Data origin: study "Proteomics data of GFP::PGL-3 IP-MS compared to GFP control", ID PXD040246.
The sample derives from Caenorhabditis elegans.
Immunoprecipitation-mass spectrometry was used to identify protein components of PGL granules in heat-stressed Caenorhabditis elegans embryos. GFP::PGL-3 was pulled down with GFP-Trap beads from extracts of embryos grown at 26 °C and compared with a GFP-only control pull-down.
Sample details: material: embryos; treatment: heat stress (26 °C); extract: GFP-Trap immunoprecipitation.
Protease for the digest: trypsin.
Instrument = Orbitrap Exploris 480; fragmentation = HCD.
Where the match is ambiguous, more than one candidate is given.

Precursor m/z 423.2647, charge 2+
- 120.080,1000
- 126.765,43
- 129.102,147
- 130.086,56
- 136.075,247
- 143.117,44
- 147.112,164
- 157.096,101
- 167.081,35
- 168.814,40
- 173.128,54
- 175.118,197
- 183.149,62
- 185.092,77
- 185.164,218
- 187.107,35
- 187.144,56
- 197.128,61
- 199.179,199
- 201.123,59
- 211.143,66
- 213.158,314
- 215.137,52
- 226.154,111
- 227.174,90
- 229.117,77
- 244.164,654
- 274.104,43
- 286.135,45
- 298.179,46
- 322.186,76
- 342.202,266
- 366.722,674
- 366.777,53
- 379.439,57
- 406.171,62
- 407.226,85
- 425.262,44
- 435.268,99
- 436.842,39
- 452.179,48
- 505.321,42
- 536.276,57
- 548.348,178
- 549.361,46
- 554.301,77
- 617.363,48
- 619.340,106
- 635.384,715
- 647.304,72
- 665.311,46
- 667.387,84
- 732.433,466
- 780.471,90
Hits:
1) IPSLLFR 99%
Calculated mass: 844.5171 Da
Error: -2.6 ppm
Bonds covered: 6 of 6
From protein: INTegrator complex Subunit homolog (ints-2, E5QCH1)
Organism: Caenorhabditis elegans
Measured neutral mass: 844.515 Da
Order taken from the database: none
Matched peaks:
175.12: y1
322.19: y2
435.27: y3
548.35: y4
635.38: y5
732.43: y6
366.72: y6++
211.14: b2
298.18: b3
183.15: a2
157.10: int. PS-CO
167.08: int. PS-H2O
173.13: int. SL-CO
185.09: int. PS
199.18: int. LL-CO
201.12: int. SL
227.17: int. LL
120.08: immonium F